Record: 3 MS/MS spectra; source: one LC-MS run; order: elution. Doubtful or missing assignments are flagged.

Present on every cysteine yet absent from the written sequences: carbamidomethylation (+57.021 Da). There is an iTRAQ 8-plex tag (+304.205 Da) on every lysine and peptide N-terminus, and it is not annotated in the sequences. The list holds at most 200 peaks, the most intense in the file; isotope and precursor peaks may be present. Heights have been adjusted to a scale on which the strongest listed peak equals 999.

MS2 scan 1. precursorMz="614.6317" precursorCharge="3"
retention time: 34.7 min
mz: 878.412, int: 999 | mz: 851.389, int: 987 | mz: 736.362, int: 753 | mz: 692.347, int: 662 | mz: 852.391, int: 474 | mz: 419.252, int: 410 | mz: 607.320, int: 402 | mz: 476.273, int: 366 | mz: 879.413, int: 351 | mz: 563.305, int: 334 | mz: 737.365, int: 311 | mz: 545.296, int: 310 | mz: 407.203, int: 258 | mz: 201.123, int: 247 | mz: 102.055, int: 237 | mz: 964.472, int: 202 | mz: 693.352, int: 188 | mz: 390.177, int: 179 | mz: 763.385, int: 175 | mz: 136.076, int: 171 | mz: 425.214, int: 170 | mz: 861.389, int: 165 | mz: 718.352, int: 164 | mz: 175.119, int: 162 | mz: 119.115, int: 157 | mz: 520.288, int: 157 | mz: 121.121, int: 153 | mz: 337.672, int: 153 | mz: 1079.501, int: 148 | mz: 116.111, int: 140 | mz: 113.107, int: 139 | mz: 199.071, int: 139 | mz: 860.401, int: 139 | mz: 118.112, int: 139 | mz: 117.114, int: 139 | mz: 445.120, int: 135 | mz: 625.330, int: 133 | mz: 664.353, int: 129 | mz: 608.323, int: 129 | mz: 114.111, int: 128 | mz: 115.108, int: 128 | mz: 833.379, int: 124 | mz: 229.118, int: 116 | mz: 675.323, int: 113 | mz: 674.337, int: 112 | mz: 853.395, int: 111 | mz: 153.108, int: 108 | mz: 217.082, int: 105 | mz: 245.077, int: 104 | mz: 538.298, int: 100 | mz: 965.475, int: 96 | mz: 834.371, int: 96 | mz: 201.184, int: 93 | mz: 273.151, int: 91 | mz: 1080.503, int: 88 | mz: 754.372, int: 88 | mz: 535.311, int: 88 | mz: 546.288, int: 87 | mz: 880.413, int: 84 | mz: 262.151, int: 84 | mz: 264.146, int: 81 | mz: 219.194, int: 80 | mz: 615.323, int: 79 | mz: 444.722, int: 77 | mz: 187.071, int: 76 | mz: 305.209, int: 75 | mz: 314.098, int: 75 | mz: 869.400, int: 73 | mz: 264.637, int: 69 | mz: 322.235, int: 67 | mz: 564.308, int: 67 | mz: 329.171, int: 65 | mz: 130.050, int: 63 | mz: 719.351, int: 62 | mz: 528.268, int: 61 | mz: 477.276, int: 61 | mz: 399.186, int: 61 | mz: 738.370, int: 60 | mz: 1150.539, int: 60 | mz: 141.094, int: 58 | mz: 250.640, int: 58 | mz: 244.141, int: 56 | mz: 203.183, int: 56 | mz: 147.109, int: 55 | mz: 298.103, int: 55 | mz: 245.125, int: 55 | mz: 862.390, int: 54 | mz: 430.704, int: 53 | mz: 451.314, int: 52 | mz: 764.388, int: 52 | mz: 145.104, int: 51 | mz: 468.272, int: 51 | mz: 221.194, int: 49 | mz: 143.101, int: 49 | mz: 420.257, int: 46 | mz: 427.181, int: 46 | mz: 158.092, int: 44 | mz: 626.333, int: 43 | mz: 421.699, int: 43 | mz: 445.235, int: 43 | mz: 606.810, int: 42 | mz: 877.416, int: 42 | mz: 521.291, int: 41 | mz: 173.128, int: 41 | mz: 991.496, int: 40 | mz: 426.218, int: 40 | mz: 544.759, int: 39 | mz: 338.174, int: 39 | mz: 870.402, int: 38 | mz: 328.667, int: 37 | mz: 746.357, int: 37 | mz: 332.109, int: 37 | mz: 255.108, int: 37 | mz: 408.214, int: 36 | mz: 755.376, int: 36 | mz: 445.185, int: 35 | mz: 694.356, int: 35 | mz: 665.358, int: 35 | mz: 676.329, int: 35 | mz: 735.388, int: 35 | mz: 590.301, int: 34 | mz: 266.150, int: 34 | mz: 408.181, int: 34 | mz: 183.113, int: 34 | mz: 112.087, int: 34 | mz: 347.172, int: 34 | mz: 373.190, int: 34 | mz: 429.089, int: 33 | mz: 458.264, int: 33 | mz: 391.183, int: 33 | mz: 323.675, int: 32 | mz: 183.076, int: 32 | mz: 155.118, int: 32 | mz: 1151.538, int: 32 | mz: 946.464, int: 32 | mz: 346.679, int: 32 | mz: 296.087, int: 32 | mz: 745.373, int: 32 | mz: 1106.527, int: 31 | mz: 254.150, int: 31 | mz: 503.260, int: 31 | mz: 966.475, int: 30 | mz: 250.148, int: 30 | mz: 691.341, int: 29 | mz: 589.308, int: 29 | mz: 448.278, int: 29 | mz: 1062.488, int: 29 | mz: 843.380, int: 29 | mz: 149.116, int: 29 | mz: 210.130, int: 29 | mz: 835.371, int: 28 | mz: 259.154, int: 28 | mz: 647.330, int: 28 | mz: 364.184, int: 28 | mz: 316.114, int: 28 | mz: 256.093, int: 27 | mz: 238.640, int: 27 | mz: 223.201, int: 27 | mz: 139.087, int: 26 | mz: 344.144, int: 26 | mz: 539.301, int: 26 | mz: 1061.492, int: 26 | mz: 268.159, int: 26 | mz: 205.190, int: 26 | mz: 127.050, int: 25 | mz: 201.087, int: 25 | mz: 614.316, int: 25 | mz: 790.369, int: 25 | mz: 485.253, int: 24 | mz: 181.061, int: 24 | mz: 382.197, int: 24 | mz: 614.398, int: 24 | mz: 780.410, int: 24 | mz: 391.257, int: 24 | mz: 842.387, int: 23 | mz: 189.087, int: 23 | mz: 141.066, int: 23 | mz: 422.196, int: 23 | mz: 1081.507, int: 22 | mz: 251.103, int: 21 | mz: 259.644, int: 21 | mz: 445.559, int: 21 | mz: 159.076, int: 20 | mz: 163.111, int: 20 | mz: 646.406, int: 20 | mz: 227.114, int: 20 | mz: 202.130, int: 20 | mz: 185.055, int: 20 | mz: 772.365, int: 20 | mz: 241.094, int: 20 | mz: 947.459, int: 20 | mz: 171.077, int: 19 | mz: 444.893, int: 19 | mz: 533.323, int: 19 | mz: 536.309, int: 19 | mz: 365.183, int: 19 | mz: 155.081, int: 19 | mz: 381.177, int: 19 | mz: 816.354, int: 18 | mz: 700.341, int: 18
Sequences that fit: no confident match
Observed mass: 1840.873 Da

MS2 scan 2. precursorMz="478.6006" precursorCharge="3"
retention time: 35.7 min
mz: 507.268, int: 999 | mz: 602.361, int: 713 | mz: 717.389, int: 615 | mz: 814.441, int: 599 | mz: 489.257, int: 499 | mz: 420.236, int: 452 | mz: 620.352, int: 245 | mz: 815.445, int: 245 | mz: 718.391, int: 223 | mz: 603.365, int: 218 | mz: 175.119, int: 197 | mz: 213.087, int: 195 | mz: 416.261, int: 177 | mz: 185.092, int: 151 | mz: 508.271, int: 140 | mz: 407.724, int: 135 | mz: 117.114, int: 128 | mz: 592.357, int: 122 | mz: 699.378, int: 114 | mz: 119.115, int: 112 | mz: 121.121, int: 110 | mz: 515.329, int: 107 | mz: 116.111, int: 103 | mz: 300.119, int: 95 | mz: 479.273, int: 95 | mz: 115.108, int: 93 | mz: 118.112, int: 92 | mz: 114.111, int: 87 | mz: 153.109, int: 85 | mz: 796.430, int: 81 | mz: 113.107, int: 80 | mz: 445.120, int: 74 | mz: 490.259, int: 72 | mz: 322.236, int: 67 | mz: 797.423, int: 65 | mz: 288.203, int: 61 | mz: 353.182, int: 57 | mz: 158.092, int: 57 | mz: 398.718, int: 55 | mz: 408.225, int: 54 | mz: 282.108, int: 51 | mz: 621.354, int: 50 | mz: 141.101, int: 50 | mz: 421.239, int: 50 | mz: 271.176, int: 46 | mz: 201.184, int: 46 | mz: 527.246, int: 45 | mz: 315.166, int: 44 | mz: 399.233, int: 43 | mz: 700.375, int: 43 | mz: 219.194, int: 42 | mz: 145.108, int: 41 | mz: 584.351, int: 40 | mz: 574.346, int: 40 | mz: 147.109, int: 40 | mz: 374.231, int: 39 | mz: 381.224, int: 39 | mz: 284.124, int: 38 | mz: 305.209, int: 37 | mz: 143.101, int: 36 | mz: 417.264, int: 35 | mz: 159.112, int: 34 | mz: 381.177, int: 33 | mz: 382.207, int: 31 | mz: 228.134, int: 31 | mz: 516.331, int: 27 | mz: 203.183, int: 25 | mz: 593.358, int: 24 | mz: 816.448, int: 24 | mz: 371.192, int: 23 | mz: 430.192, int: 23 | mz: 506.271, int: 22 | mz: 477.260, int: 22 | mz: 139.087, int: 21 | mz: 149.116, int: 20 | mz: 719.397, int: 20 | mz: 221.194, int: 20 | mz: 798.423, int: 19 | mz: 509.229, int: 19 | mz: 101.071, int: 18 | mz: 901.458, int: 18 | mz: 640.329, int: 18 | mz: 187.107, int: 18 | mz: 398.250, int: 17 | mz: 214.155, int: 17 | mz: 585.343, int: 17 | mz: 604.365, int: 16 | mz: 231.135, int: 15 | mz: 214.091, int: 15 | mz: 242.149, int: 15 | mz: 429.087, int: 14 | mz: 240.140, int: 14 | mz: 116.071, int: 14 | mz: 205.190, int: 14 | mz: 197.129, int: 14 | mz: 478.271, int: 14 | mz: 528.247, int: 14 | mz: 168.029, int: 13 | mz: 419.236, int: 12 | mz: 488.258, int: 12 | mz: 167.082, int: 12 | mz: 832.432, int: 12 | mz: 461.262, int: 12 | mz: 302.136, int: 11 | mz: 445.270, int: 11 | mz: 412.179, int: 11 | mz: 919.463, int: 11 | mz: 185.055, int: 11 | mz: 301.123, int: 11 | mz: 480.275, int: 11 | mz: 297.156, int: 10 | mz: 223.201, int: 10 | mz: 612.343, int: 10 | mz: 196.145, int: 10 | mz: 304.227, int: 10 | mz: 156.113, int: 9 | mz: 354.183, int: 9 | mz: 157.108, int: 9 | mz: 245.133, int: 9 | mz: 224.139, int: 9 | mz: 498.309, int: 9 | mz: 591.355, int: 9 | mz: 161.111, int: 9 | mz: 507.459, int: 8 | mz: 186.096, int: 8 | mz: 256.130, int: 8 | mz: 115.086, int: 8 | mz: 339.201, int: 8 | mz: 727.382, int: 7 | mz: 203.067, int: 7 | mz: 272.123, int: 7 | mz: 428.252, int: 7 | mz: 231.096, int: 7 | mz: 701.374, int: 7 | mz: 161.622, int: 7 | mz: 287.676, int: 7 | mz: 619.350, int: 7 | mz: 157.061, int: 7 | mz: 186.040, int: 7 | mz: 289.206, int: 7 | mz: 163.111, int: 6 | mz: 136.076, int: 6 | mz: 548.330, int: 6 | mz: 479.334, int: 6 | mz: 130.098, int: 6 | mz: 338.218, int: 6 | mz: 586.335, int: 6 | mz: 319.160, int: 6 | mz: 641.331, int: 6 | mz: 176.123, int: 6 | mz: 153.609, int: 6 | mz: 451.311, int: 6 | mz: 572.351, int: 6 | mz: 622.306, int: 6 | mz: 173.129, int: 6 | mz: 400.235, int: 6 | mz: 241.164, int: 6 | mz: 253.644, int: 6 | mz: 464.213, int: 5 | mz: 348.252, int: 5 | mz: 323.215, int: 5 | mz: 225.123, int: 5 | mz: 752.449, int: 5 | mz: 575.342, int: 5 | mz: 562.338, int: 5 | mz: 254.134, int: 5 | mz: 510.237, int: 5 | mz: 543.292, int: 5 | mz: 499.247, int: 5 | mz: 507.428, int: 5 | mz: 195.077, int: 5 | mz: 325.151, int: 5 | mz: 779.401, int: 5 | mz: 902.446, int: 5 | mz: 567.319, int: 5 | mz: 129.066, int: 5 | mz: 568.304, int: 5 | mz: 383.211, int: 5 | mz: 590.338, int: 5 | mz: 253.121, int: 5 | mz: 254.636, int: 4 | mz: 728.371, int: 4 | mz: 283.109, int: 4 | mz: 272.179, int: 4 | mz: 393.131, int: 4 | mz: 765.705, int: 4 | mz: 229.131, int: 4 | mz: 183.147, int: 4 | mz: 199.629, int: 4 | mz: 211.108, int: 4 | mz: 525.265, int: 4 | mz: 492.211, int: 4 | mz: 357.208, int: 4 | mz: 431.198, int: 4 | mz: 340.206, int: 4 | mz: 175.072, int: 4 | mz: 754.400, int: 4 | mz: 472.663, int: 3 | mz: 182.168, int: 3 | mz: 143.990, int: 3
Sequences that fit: {"N(deam)SLPDSVQIR": "99%"}
Elemental formula: C54[13C]7H104N17[15N]O21 | Share of listed intensity explained: 80% | Bond coverage: 8 of 9 | Protein match: Eukaryotic translation initiation factor 6 (Eif6, Q3KRD8) | Observed mass: 1432.780 Da | Residues the ladder does not order: P4-D5
Fragment annotation: 175.12 is y1; 288.20 is y2; 416.26 is y3; 515.33 is y4; 602.36 is y5; 814.44 is y7; 407.72 is y7++; 420.24 is b1; 507.27 is b2; 620.35 is b3; 832.43 is b5; 919.46 is b6; 157.11 is y1-H2O; 158.09 is y1-NH3; 271.18 is y2-NH3; 398.25 is y3-H2O; 399.23 is y3-NH3; 498.31 is y4-NH3; 584.35 is y5-H2O; 585.34 is y5-NH3; 796.43 is y7-H2O; 797.42 is y7-NH3; 398.72 is y7-H2O++; 489.26 is b2-H2O; 901.46 is b6-H2O; 902.45 is b6-NH3; 592.36 is a3; 717.39 is parent++; 159.11 is internal SV-CO; 175.07 is internal DS-CO; 185.06 is internal DS-H2O; 185.09 is internal PD-CO; 187.11 is internal SV; 203.07 is internal DS; 213.09 is internal PD; 214.16 is internal QI-CO; 228.13 is internal VQ; 242.15 is internal QI; 282.11 is internal PDS-H2O; 284.12 is internal DSV-H2O; 297.16 is internal SVQ-H2O; 300.12 is internal PDS; 302.14 is internal DSV; 315.17 is internal SVQ; 428.25 is internal SVQI; 430.19 is internal DSVQ; 527.25 is internal PDSVQ; 640.33 is internal PDSVQI; 101.07 is imm. Q; 305.21 is cleaved tag; 113.11 is tag reporter; 114.11 is tag reporter; 115.11 is tag reporter; 116.11 is tag reporter; 117.11 is tag reporter; 118.11 is tag reporter; 119.12 is tag reporter; 121.12 is tag reporter; 176.12 is y1 isotope; 186.10 is internal PD-CO isotope; 214.09 is internal PD isotope; 272.18 is y2-NH3 isotope; 283.11 is internal PDS-H2O isotope; 289.21 is y2 isotope; 301.12 is internal PDS isotope; 400.24 is y3-NH3 isotope; 408.23 is y7++ isotope; 417.26 is y3 isotope; 421.24 is b1 isotope; 431.20 is internal DSVQ isotope; 490.26 is b2-H2O isotope; 508.27 is b2 isotope; 516.33 is y4 isotope; 528.25 is internal PDSVQ isotope; 593.36 is a3 isotope; 603.37 is y5 isotope; 604.37 is y5 2nd isotope; 621.35 is b3 isotope; 641.33 is internal PDSVQI isotope; 798.42 is y7-NH3 isotope; 815.45 is y7 isotope; 816.45 is y7 2nd isotope

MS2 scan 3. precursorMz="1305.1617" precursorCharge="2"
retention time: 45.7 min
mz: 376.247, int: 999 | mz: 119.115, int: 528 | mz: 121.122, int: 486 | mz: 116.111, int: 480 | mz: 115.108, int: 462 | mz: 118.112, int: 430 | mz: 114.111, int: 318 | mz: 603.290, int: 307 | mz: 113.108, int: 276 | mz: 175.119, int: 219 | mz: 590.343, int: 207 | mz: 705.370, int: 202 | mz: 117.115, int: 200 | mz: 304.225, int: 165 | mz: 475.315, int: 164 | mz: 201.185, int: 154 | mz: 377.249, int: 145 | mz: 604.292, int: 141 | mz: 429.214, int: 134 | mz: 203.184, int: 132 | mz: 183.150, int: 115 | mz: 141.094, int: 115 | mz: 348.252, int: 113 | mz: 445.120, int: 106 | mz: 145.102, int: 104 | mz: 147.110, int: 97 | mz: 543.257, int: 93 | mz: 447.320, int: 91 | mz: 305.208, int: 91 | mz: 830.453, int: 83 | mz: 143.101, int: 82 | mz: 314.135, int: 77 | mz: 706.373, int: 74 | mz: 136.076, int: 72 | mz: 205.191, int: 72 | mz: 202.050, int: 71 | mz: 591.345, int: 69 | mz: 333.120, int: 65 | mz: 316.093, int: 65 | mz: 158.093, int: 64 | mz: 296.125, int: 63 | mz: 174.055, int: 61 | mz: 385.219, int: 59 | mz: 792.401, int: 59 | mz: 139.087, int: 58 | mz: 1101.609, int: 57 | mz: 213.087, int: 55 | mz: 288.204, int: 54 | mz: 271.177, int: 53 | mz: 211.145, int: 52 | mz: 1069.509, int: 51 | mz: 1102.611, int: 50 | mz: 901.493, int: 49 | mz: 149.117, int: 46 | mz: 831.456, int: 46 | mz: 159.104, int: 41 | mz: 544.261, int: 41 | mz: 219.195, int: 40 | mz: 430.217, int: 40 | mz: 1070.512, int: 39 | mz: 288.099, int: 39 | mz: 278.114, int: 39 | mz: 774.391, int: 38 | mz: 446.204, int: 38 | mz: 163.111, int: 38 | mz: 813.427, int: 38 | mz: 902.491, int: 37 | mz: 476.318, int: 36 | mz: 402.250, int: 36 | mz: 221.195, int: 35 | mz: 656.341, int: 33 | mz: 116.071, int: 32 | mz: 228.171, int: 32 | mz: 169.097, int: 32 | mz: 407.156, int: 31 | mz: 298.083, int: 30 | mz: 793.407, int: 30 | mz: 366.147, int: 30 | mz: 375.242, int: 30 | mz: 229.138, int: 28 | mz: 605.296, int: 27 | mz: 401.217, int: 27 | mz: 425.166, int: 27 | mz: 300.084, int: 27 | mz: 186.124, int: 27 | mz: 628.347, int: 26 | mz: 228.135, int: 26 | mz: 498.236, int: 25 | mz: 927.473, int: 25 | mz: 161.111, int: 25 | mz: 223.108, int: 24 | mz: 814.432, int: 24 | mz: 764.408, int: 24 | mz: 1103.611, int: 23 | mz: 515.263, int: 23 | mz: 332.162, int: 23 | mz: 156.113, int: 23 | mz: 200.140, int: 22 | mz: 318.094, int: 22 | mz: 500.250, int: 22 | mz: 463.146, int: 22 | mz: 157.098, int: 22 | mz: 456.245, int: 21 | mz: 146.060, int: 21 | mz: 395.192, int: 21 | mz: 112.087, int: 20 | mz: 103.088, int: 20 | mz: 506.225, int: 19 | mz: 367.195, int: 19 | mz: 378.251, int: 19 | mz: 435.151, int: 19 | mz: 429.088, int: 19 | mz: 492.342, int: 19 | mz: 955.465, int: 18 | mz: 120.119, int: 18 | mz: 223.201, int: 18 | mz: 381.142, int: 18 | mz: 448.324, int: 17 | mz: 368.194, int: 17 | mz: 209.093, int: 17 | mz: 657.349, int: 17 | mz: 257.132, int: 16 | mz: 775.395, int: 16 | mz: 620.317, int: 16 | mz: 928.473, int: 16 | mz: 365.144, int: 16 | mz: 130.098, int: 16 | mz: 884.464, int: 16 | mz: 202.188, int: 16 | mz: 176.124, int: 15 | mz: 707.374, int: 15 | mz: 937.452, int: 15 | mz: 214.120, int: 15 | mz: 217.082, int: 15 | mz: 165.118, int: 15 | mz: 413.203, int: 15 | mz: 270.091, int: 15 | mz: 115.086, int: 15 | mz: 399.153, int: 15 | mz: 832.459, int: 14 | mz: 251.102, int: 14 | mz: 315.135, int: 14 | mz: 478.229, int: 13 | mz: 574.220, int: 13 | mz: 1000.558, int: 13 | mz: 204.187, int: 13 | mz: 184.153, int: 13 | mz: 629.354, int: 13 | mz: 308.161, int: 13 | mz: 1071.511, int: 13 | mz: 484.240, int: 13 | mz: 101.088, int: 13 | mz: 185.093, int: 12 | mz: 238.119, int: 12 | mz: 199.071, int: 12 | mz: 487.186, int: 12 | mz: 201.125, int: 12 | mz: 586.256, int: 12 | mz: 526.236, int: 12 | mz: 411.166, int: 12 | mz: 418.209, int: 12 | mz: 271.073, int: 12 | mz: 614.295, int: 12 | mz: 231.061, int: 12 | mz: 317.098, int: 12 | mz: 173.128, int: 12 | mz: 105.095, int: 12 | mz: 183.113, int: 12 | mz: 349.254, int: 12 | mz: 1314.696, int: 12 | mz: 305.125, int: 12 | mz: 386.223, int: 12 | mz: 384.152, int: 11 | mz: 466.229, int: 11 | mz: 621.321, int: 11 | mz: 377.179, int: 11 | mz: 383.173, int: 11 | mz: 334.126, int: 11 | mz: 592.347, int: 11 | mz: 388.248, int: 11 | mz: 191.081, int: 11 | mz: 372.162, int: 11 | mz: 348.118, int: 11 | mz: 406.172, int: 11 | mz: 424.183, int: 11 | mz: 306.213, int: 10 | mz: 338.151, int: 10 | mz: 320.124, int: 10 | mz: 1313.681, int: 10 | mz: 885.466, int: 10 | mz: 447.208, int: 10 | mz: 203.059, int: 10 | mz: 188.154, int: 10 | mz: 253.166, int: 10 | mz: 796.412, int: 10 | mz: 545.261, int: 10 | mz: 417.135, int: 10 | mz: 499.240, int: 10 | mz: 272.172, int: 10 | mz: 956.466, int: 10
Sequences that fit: {"AVDDSYNVQPDTVAPIW(diox)NLR": "90%"}
Elemental formula: C108[13C]7H177N30[15N]O38 | Share of listed intensity explained: 76% | Bond coverage: 16 of 19 | Protein match: Sulfite oxidase, mitochondrial (Suox, Q07116) | Observed mass: 2608.309 Da | Residues the ladder does not order: V8-Q9, P10-D11, P15-I16
Fragment annotation: 175.12 is y1; 288.20 is y2; 402.25 is y3; 620.32 is y4; 830.45 is y6; 901.49 is y7; 1000.56 is y8; 1101.61 is y9; 1313.68 is y11; 376.25 is b1; 475.32 is b2; 590.34 is b3; 705.37 is b4; 792.40 is b5; 955.47 is b6; 1069.51 is b7; 158.09 is y1-NH3; 271.18 is y2-NH3; 385.22 is y3-NH3; 603.29 is y4-NH3; 813.43 is y6-NH3; 884.46 is y7-NH3; 774.39 is b5-H2O; 937.45 is b6-H2O; 348.25 is a1; 447.32 is a2; 764.41 is a5; 927.47 is a6; 169.10 is internal AP; 173.13 is internal TV-CO; 183.11 is internal TV-H2O; 183.15 is internal PI-CO; 185.09 is internal PD-CO; 186.12 is internal NV-CO; 199.07 is internal DT-H2O; 200.14 is internal VQ-CO; 201.13 is internal TV; 211.15 is internal PI; 213.09 is internal PD; 214.12 is internal NV; 217.08 is internal DT; 223.11 is internal SY-CO; 228.14 is internal VQ; 231.06 is internal DD; 251.10 is internal SY; 278.11 is internal YN; 296.13 is internal PDT-H2O; 300.08 is internal DDS-H2O; 305.13 is internal W(diox)N-CO; 314.14 is internal PDT; 318.09 is internal DDS; 332.16 is internal IW(diox); 333.12 is internal W(diox)N; 365.14 is internal SYN; 377.18 is internal YNV; 413.20 is internal PDTV; 429.21 is internal PIW(diox); 446.20 is internal IW(diox)N; 484.24 is internal PDTVA; 500.25 is internal APIW(diox); 543.26 is internal PIW(diox)N; 656.34 is internal PIW(diox)NL; 112.09 is imm. R-NH3; 136.08 is imm. Y; 305.21 is cleaved tag; 113.11 is tag reporter; 114.11 is tag reporter; 115.11 is tag reporter; 116.11 is tag reporter; 117.12 is tag reporter; 118.11 is tag reporter; 119.12 is tag reporter; 120.12 is tag reporter; 121.12 is tag reporter; 176.12 is y1 isotope; 184.15 is internal PI-CO isotope; 306.21 is cleaved tag isotope; 315.14 is internal PDT isotope; 334.13 is internal W(diox)N isotope; 349.25 is a1 isotope; 377.25 is b1 isotope; 378.25 is b1 2nd isotope; 386.22 is y3-NH3 isotope; 430.22 is internal PIW(diox) isotope; 447.21 is internal IW(diox)N isotope; 448.32 is a2 isotope; 476.32 is b2 isotope; 544.26 is internal PIW(diox)N isotope; 545.26 is internal PIW(diox)N 2nd isotope; 591.35 is b3 isotope; 592.35 is b3 2nd isotope; 604.29 is y4-NH3 isotope; 605.30 is y4-NH3 2nd isotope; 621.32 is y4 isotope; 657.35 is internal PIW(diox)NL isotope; 706.37 is b4 isotope; 707.37 is b4 2nd isotope; 775.40 is b5-H2O isotope; 793.41 is b5 isotope; 814.43 is y6-NH3 isotope; 831.46 is y6 isotope; 832.46 is y6 2nd isotope; 885.47 is y7-NH3 isotope; 902.49 is y7 isotope; 928.47 is a6 isotope; 956.47 is b6 isotope; 1070.51 is b7 isotope; 1071.51 is b7 2nd isotope; 1102.61 is y9 isotope; 1103.61 is y9 2nd isotope; 1314.70 is y11 isotope

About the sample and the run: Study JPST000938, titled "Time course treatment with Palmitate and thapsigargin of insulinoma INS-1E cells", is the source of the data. Source species: Rattus rattus. Experimental condition: material: INS-1E insulinoma cells; strain: INS-1E. Digest: trypsin. These are HCD spectra acquired on LTQ Orbitrap Velos.